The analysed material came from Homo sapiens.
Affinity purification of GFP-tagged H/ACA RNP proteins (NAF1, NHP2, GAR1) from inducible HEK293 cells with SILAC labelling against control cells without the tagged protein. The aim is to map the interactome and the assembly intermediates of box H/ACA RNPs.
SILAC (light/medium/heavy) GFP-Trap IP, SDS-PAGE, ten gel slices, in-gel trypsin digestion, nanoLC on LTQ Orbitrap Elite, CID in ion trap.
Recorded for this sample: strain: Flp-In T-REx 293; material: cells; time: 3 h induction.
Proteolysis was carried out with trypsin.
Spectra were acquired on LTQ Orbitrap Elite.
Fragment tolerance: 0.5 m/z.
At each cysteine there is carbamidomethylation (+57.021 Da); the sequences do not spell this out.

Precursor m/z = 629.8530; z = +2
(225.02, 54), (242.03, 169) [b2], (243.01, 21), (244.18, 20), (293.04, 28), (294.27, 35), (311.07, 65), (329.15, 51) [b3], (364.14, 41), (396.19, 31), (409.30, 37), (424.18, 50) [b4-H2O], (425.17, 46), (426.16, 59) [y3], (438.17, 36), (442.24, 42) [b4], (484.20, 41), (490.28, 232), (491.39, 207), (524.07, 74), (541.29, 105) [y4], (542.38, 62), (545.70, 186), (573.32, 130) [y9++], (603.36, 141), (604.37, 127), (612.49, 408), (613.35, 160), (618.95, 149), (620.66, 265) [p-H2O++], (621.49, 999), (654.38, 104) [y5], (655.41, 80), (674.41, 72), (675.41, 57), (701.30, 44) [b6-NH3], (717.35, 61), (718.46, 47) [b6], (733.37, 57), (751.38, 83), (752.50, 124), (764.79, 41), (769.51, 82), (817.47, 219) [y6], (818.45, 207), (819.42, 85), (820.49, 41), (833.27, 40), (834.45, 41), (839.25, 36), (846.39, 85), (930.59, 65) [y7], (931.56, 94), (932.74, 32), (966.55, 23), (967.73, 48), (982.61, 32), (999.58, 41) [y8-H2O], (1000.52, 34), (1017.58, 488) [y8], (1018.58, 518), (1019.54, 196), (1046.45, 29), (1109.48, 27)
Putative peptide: LQSLYIDQFK[Label:2H(4)]
How sure: confident, 99%
Chemical formula: C59H87[2H]4N13O17 | Error: +0.6 ppm | Protein match: KAT8 regulatory NSL complex subunit 2 (KANSL2, Q9H9L4)